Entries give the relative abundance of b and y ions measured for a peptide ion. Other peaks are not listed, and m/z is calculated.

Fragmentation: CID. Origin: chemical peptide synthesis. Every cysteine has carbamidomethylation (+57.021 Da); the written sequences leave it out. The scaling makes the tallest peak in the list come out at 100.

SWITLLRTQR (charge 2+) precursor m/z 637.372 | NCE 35
274.119 [59] <b2>
303.178 [4] <y2>
337.209 [1] <y5++>
387.203 [9] <b3>
393.751 [4] <y6++>
404.225 [21] <y3>
435.763 [2] <b7++>
444.275 [8] <y7++>
486.287 [1] <b8++>
488.250 [10] <b4>
500.817 [15] <y8++>
550.317 [2] <b9++>
560.326 [6] <y4>
593.856 [6] <y9++>
601.334 [7] <b5>
673.410 [8] <y5>
714.419 [3] <b6>
786.494 [7] <y6>
870.520 [100] <b7>
887.542 [10] <y7>
971.567 [5] <b8>
1000.626 [4] <y8>
1099.626 [35] <b9>
1186.705 [1] <y9>

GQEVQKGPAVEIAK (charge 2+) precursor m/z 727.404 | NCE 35
218.150 [3] <y2>
315.130 [15] <b3>
331.234 [8] <y3>
414.198 [11] <b4>
448.235 [1] <b9++>
456.779 [3] <y9++>
460.277 [12] <y4>
520.809 [1] <y10++>
542.257 [10] <b5>
559.345 [6] <y5>
562.291 [3] <b11++>
570.343 [19] <y11++>
618.833 [3] <b12++>
630.382 [2] <y6>
634.864 [17] <y12++>
654.351 [3] <b13++>
670.352 [10] <b6>
698.893 [5] <y13++>
727.435 [1] <y7>
784.456 [100] <y8>
824.426 [1] <b8>
895.463 [5] <b9>
912.551 [37] <y9>
994.532 [14] <b10>
1040.610 [20] <y10>
1123.574 [15] <b11>
1139.678 [11] <y11>
1236.658 [17] <b12>
1268.721 [3] <y12>
1307.695 [10] <b13>

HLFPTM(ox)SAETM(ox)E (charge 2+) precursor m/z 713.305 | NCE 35
251.150 [10] <b2>
295.096 [22] <y2>
372.181 [1] <b6++>
396.144 [48] <y3>
398.219 [49] <b3>
451.215 [5] <b8++>
495.271 [7] <b4>
515.737 [3] <b9++>
525.186 [20] <y4>
566.261 [35] <b10++>
596.223 [18] <y5>
596.319 [18] <b5>
639.778 [84] <b11++>
683.255 [56] <y6>
743.354 [32] <b6>
830.291 [20] <y7>
830.387 [20] <b7>
901.424 [55] <b8>
931.338 [4] <y8>
1028.391 [92] <y9>
1030.466 [100] <b9>
1131.514 [46] <b10>
1175.459 [6] <y10>
1278.549 [8] <b11>
1288.544 [1] <y11>

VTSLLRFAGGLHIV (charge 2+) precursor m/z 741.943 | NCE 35
231.170 [1] <y2>
288.155 [1] <b3>
368.229 [3] <y3>
401.239 [1] <b4>
409.250 [1] <b7++>
473.279 [1] <b9++>
481.313 [1] <y4>
485.285 [1] <y9++>
501.790 [1] <b10++>
514.324 [1] <b5>
538.335 [1] <y5>
541.827 [1] <y10++>
558.332 [2] <b11++>
595.356 [3] <y6>
598.369 [1] <y11++>
626.862 [100] <b12++>
641.885 [3] <y12++>
666.393 [3] <y7>
670.425 [3] <b6>
683.404 [38] <b13++>
692.409 [7] <y13++>
813.462 [2] <y8>
817.493 [1] <b7>
888.530 [5] <b8>
945.552 [2] <b9>
969.563 [1] <y9>
1002.573 [2] <b10>
1082.647 [1] <y10>
1115.657 [22] <b11>
1195.731 [1] <y11>
1252.716 [3] <b12>
1282.763 [1] <y12>

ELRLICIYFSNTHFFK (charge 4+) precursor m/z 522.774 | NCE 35
200.121 [1] <b3++>
221.128 [1] <y3++>
227.124 [1] <y5+++>
243.134 [1] <b2>
265.138 [1] <y6+++>
294.149 [1] <y7+++>
294.181 [1] <y2>
313.205 [4] <b5++>
340.182 [1] <y5++>
343.171 [1] <y8+++>
393.221 [3] <b6++>
397.526 [20] <y9+++>
399.235 [1] <b3>
440.719 [26] <y7++>
441.250 [26] <y3>
449.763 [3] <b7++>
488.564 [19] <y11+++>
512.319 [1] <b4>
514.253 [52] <y8++>
526.259 [1] <y12+++>
531.294 [1] <b8++>
563.953 [1] <y13+++>
578.309 [1] <y4>
595.785 [100] <y9++>
598.971 [1] <b14+++>
604.828 [1] <b9++>
625.403 [2] <b5>
647.994 [1] <b15+++>
652.327 [59] <y10++>
653.682 [13] <y15+++>
679.356 [1] <y5>
705.366 [2] <b11++>
732.342 [23] <y11++>
755.890 [1] <b12++>
785.434 [1] <b6>
788.884 [1] <y12++>
793.399 [1] <y6>
824.419 [1] <b13++>
845.427 [1] <y13++>
880.431 [14] <y7>
898.518 [1] <b7>
923.477 [1] <y14++>
971.488 [1] <b15++>
1027.500 [1] <y8>
1061.581 [1] <b8>
1190.563 [1] <y9>

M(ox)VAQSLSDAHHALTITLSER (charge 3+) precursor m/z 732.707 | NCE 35
247.111 [16] <b2>
252.642 [1] <y4++>
303.166 [1] <y5++>
304.162 [2] <y2>
318.148 [22] <b3>
391.194 [7] <y3>
410.232 [3] <y7++>
446.207 [10] <b4>
502.293 [3] <y9++>
504.278 [8] <y4>
528.743 [2] <b10++>
533.239 [5] <b5>
570.822 [20] <y10++>
597.272 [14] <b11++>
605.325 [21] <y5>
632.791 [16] <b12++>
639.352 [21] <y11++>
646.323 [4] <b6>
674.870 [25] <y12++>
689.333 [36] <b13++>
718.409 [26] <y6>
733.355 [1] <b7>
739.856 [2] <b14++>
775.900 [67] <y14++>
796.398 [5] <b15++>
819.457 [31] <y7>
832.442 [57] <y15++>
846.922 [3] <b16++>
848.382 [8] <b8>
903.464 [4] <b17++>
919.419 [4] <b9>
932.541 [82] <y8>
939.987 [100] <y17++>
946.980 [3] <b18++>
1003.578 [21] <y9>
1025.040 [17] <y19++>
1056.478 [6] <b10>
1140.637 [10] <y10>
1193.537 [1] <b11>
1264.574 [1] <b12>
1277.696 [2] <y11>
1348.733 [4] <y12>
1377.658 [1] <b13>
1550.792 [1] <y14>
1663.876 [1] <y15>
1750.908 [1] <y16>

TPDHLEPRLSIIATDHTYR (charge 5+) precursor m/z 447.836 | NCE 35
175.119 [1] <y1>
199.108 [1] <b2>
220.119 [1] <y3++>
226.100 [1] <b4++>
231.110 [1] <y5+++>
264.793 [1] <y6+++>
282.642 [2] <b5++>
288.648 [8] <y4++>
314.135 [1] <b3>
316.163 [1] <b8+++>
326.166 [3] <y8+++>
338.182 [5] <y2>
346.162 [1] <y5++>
347.164 [9] <b6++>
382.868 [2] <b10+++>
392.872 [1] <y10+++>
395.690 [1] <b7++>
396.685 [5] <y6++>
420.563 [4] <b11+++>
430.566 [2] <y11+++>
439.230 [8] <y3>
451.194 [1] <b4>
458.258 [1] <b12+++>
482.600 [1] <y12+++>
488.746 [5] <y8++>
515.619 [100] <b14+++>
530.283 [92] <b9++>
545.288 [1] <y9++>
553.962 [1] <b15+++>
557.965 [12] <y14+++>
564.278 [4] <b5>
573.799 [5] <b10++>
576.289 [2] <y4>
588.804 [2] <y10++>
595.660 [8] <y15+++>
599.648 [1] <b16+++>
633.330 [1] <b17+++>
641.346 [4] <y16+++>
645.346 [1] <y11++>
679.689 [1] <y17+++>
686.883 [7] <b12++>
691.316 [1] <y5>
693.320 [1] <b6>
712.039 [1] <y18+++>
722.401 [3] <b13++>
723.397 [1] <y12++>
771.923 [1] <y13++>
772.925 [1] <b14++>
792.363 [1] <y6>
830.439 [1] <b15++>
836.444 [1] <y14++>
863.401 [1] <y7>
892.986 [1] <y15++>
898.968 [1] <b16++>
946.474 [1] <b8>
949.492 [1] <b17++>
976.485 [1] <y8>

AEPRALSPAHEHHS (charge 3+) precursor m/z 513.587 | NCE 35
201.087 [2] <b2>
243.109 [2] <y2>
255.109 [1] <y4++>
263.143 [1] <b5++>
319.685 [1] <b6++>
323.638 [7] <y5++>
359.157 [1] <y6++>
363.201 [2] <b7++>
380.168 [2] <y3>
407.683 [8] <y7++>
411.727 [4] <b8++>
447.246 [59] <b9++>
451.199 [2] <y8++>
454.241 [1] <b4>
507.741 [100] <y9++>
509.210 [2] <y4>
525.278 [1] <b5>
543.260 [1] <y10++>
580.296 [8] <b11++>
621.310 [1] <y11++>
638.362 [4] <b6>
646.269 [6] <y5>
648.826 [33] <b12++>
669.837 [24] <y12++>
717.306 [66] <y6>
717.355 [66] <b13++>
725.394 [5] <b7>
814.359 [2] <y7>
822.447 [1] <b8>
893.484 [5] <b9>
901.391 [1] <y8>
1159.585 [1] <b11>

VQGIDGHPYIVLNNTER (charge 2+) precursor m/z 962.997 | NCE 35
285.156 [1] <b3>
304.162 [1] <y2>
398.240 [1] <b4>
405.209 [1] <y3>
484.235 [1] <b9++>
513.267 [2] <b5>
519.252 [2] <y4>
561.301 [1] <y9++>
570.288 [1] <b6>
590.311 [1] <b11++>
609.828 [1] <y10++>
633.295 [6] <y5>
678.357 [1] <y11++>
707.347 [33] <b7>
746.379 [13] <y6>
764.381 [4] <y13++>
804.400 [1] <b8>
811.420 [1] <b15++>
820.923 [1] <y14++>
845.448 [17] <y7>
849.434 [17] <y15++>
913.463 [1] <y16++>
958.532 [1] <y8>
967.463 [1] <b9>
1080.547 [9] <b10>
1121.595 [4] <y9>
1179.616 [8] <b11>
1218.648 [100] <y10>
1292.700 [4] <b12>
1355.707 [4] <y11>
1406.743 [1] <b13>
1412.728 [12] <y12>
1520.786 [1] <b14>
1527.755 [5] <y13>
1621.833 [1] <b15>
1640.839 [1] <y14>
1697.861 [2] <y15>
1750.876 [3] <b16>

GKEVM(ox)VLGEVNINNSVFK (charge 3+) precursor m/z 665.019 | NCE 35
186.124 [1] <b2>
197.128 [1] <y3++>
281.139 [1] <b5++>
294.181 [13] <y2>
315.166 [1] <b3>
330.673 [1] <b6++>
354.687 [1] <y6++>
387.215 [6] <b7++>
393.250 [5] <y3>
411.229 [6] <y7++>
414.235 [5] <b4>
468.251 [17] <y8++>
480.247 [29] <b9++>
480.282 [29] <y4>
517.785 [24] <y9++>
529.781 [38] <b10++>
561.270 [9] <b5>
582.306 [4] <y10++>
586.803 [46] <b11++>
594.325 [23] <y5>
610.817 [12] <y11++>
643.345 [96] <b12++>
660.339 [1] <b6>
700.366 [11] <b13++>
708.367 [100] <y6>
716.893 [6] <y13++>
757.388 [6] <b14++>
773.423 [22] <b7>
790.411 [7] <y14++>
800.904 [6] <b15++>
821.452 [34] <y7>
830.444 [8] <b8>
850.438 [22] <b16++>
904.467 [5] <y16++>
923.972 [13] <b17++>
935.495 [60] <y8>
959.487 [28] <b9>
968.514 [2] <y17++>
1034.563 [9] <y9>
1058.555 [16] <b10>
1163.605 [1] <y10>
1172.598 [8] <b11>
1220.627 [5] <y11>
1285.682 [1] <b12>
1399.725 [1] <b13>
1432.779 [1] <y13>

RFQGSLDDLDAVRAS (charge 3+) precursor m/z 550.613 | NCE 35
167.098 [1] <y3++>
177.087 [4] <y2>
245.132 [1] <b4++>
252.150 [1] <y5++>
304.177 [1] <b2>
309.664 [3] <y6++>
333.188 [36] <y3>
345.190 [2] <b6++>
366.206 [5] <y7++>
402.704 [4] <b7++>
423.719 [3] <y8++>
432.235 [42] <b3>
432.257 [42] <y4>
460.217 [15] <b8++>
481.233 [2] <y9++>
489.257 [6] <b4>
503.294 [43] <y5>
516.759 [48] <b9++>
574.273 [29] <b10++>
576.289 [4] <b5>
581.291 [1] <y11++>
609.791 [74] <b11++>
609.802 [74] <y12++>
618.321 [49] <y6>
659.325 [39] <b12++>
673.831 [1] <y13++>
689.373 [7] <b6>
731.405 [3] <y7>
737.376 [100] <b13++>
747.365 [1] <y14++>
772.894 [19] <b14++>
804.400 [3] <b7>
846.432 [2] <y8>
919.427 [15] <b8>
961.458 [1] <y9>
1032.511 [1] <b9>
1074.543 [1] <y10>
1147.538 [1] <b10>
1218.575 [1] <b11>
1218.596 [1] <y12>

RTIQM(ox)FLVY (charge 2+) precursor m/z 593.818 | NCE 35
182.081 [3] <y1>
250.153 [1] <b4++>
258.156 [1] <b2>
281.150 [8] <y2>
323.671 [1] <b5++>
371.240 [1] <b3>
394.234 [1] <y3>
397.205 [2] <b6++>
453.747 [21] <b7++>
499.299 [1] <b4>
503.281 [100] <b8++>
541.302 [1] <y4>
646.334 [1] <b5>
688.337 [1] <y5>
793.403 [2] <b6>
816.396 [1] <y6>
906.487 [22] <b7>
929.480 [1] <y7>
1005.555 [12] <b8>

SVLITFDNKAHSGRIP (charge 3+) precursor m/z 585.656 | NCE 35
187.108 [8] <b2>
193.132 [1] <y3++>
229.155 [1] <y2>
265.158 [1] <y5++>
300.192 [23] <b3>
333.688 [3] <y6++>
369.206 [1] <y7++>
385.256 [4] <y3>
413.276 [7] <b4>
433.254 [3] <y8++>
442.277 [6] <y4>
490.275 [12] <y9++>
514.324 [7] <b5>
529.309 [14] <y5>
545.301 [1] <b10++>
547.789 [21] <y10++>
613.830 [4] <b11++>
621.323 [26] <y11++>
657.346 [3] <b12++>
666.368 [5] <y6>
671.847 [98] <y12++>
728.389 [80] <y13++>
737.405 [4] <y7>
763.907 [4] <b14++>
776.419 [13] <b7>
784.931 [100] <y14++>
820.449 [13] <b15++>
834.465 [1] <y15++>
865.500 [1] <y8>
890.462 [1] <b8>
979.543 [1] <y9>
1018.557 [1] <b9>
1089.594 [2] <b10>
1094.570 [1] <y10>
1226.653 [1] <b11>
1342.686 [1] <y12>

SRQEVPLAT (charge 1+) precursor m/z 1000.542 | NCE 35
372.199 [4] <b3>
401.239 [16] <y4>
500.308 [1] <y5>
501.242 [54] <b4>
600.310 [39] <b5>
629.350 [1] <y6>
697.363 [2] <b6>
757.409 [2] <y7>
810.447 [15] <b7>
881.484 [100] <b8>
913.510 [1] <y8>